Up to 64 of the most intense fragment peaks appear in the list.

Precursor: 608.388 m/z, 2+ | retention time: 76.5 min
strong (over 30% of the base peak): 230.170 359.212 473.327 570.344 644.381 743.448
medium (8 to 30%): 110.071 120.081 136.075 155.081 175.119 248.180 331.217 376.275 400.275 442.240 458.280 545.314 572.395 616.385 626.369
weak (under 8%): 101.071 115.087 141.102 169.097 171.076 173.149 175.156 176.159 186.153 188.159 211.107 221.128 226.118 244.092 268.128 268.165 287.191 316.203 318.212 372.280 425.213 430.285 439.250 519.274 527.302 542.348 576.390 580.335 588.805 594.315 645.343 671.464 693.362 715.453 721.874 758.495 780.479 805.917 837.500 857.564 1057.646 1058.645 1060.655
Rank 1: [+229.1629]-EVSVVPK[+229.1629] [99%]
Mods: a TMT 6/10/11-plex tag on the N-terminus and a TMT 6/10/11-plex tag on K7
Elemental formula: C50[13C]8H100N10[15N]2O15
Calculated monoisotopic mass: 1214.7640 Da
Bonds covered: 6 of 6
Observed mass: 1214.761 Da
Fragment matches: 376.28 [y1 +K[+229.1629]], 473.33 [y2 +P], 572.40 [y3 +V], 671.46 [y4 +V], 758.50 [y5 +S], 857.56 [y6 +V], 359.21 [b1 +[+229.1629]-E], 458.28 [b2 +V], 545.31 [b3 +S], 644.38 [b4 +V], 743.45 [b5 +V], 527.30 [b3-H2O], 626.37 [b4-H2O], 331.22 [a1], 430.29 [a2], 616.39 [a4], 715.45 [a5], 230.17 [whole tag]

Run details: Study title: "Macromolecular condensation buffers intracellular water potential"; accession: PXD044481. The biological material was derived from Mus musculus. Sample details: material: primary lung fibroblasts; tmt channels: control, hypoosmotic, hyperosmotic, low temperature, high temperature (duplicates) mixed in one run. The protein sample was treated with trypsin for digestion. Instrument: Q Exactive; fragmentation: HCD.